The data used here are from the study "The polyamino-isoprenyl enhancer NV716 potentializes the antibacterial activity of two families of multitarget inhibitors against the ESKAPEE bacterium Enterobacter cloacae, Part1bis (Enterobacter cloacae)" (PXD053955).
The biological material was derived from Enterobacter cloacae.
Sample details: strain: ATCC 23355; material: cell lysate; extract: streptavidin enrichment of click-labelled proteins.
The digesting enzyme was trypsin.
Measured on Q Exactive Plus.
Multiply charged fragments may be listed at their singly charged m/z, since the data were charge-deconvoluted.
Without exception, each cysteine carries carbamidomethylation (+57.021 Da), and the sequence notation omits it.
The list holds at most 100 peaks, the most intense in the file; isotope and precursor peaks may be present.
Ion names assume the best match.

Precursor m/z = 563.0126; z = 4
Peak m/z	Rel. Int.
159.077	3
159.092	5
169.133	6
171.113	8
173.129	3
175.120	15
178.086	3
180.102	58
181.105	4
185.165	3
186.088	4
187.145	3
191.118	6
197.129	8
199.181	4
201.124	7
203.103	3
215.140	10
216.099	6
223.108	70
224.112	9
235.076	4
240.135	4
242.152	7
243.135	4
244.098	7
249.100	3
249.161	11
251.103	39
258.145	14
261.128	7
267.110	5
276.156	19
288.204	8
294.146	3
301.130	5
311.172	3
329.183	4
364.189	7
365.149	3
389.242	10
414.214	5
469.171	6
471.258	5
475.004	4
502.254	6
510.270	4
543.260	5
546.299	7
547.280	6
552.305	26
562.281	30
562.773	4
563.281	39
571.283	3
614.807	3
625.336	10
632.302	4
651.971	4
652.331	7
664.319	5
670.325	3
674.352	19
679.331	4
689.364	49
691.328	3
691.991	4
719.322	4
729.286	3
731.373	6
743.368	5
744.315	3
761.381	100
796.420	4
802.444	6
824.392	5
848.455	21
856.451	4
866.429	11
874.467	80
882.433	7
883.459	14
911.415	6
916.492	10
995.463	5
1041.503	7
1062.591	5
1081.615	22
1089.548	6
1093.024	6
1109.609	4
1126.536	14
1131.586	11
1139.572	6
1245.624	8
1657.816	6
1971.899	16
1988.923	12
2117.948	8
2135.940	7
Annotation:
276.16 → y2 +EK
389.24 → y3 +L
552.31 → y4 +Y
689.36 → y5 +H
802.44 → y6 +I
916.49 → y7 +N
1131.59 → y10 +GGT
1245.62 → y11 +N
1657.82 → y14 +HFQ
1988.92 → y17 +SDE
2135.94 → y18 +M(+15.99)
261.13 → b2 +IM(+15.99)
729.29 → b6
365.15 → b6++
258.15 → y2-H2O
614.81 → y11-NH3++
1971.90 → y17-NH3
2117.95 → y18-H2O
197.13 → b2-CH4SO
216.10 → internal-GGT
311.17 → internal-TNI-H2O
329.18 → internal-TNI
414.21 → internal-IHY
469.17 → internal-SDEH
543.26 → internal-HYLE
Peptide call: IM(+15.99)SDEHFQNGGTNIHYLEK
Reliability: 99%
Molecular formula: C97H145N27O33S
Calculated monoisotopic mass: 2248.0219 Da
Precursor error: -0.3 ppm
Explained intensity: 23%
Backbone bonds with an ion: 12 of 18